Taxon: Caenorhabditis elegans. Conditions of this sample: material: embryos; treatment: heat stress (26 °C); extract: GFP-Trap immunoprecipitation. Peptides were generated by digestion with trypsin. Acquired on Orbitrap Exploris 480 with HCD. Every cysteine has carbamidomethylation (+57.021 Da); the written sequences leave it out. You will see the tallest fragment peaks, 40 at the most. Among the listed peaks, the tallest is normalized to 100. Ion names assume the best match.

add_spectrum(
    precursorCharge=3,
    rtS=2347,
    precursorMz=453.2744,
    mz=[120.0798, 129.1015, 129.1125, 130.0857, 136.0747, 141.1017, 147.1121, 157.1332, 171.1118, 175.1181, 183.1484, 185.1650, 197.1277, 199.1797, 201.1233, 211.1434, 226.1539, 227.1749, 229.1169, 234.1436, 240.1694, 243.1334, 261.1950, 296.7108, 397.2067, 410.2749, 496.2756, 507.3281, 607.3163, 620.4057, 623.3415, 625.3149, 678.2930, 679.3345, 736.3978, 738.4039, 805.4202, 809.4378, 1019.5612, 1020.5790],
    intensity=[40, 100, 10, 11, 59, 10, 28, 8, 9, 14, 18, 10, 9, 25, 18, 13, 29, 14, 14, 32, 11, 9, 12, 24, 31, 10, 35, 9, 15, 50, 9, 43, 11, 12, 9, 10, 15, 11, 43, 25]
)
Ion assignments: 147.1121 -> y1 | 234.1436 -> y2 | 397.2067 -> y3 | 496.2756 -> y4 | 625.3149 -> y5 | 738.4039 -> y6 | 809.4378 -> y7 | 1019.5612 -> y9 | 211.1434 -> b2 | 620.4057 -> b6 | 129.1015 -> y1-18 | 130.0857 -> y1-17 | 183.1484 -> a2 | 201.1233 -> internal-EV-28 | 226.1539 -> internal-PK | 229.1169 -> internal-EV | 243.1334 -> internal-IE | 410.2749 -> internal-KPLA | 507.3281 -> internal-PKPLA | 136.0747 -> immonium Y
Sequence: LPKPLAIEVYSK, firm, 99%
PTMs: none | Formula: C65H108N14O17 | Calculated monoisotopic mass: 1356.8017 Da | Explained intensity: 66% | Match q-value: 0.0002 | Protein match: PHD-type domain-containing protein (CELE_F53H1.4, O45075) | Location: 49-60